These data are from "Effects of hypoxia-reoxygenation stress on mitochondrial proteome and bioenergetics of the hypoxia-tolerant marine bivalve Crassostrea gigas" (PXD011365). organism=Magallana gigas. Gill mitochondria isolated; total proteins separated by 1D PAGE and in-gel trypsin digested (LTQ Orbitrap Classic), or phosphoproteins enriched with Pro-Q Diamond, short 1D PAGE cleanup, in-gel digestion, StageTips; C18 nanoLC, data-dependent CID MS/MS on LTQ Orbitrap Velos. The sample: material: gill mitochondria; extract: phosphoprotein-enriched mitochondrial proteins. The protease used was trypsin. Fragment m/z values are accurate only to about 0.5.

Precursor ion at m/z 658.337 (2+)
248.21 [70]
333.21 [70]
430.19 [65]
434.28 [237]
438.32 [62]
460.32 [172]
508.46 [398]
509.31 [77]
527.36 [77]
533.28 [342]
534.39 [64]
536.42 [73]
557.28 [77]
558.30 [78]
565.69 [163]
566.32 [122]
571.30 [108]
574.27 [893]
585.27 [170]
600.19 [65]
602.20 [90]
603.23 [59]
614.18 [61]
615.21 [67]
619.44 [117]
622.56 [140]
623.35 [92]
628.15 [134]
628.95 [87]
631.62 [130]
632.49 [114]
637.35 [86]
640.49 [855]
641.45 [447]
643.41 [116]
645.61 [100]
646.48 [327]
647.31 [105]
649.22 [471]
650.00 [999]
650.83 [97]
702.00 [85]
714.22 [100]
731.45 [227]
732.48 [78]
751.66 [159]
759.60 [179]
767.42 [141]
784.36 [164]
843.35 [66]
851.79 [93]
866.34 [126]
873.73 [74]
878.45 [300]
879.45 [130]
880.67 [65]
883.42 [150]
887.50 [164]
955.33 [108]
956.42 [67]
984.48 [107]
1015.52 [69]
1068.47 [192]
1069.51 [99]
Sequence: ANDHFEQLLTK
ID confidence: 99%
Runners-up: none found
Monoisotopic mass: 1314.6568 Da
Order not fixed by the main ion series: A1-N2, Q7-L8, T10-K11
Matched peaks:
m/z 649.22: precursor-H2O++
m/z 508.46: y8++
m/z 878.45: y7+
m/z 731.45: y6+
m/z 1068.47: b9+
m/z 585.27: b5+
m/z 565.69: y9++
m/z 879.45: y7+ M+1
m/z 955.33: b8+
m/z 714.22: b6+
m/z 1069.51: b9+ M+1
m/z 602.20: y5+
m/z 732.48: y6+ M+1
m/z 248.21: y2+
m/z 1015.52: y8+
m/z 956.42: b8+ M+1
m/z 438.32: b4+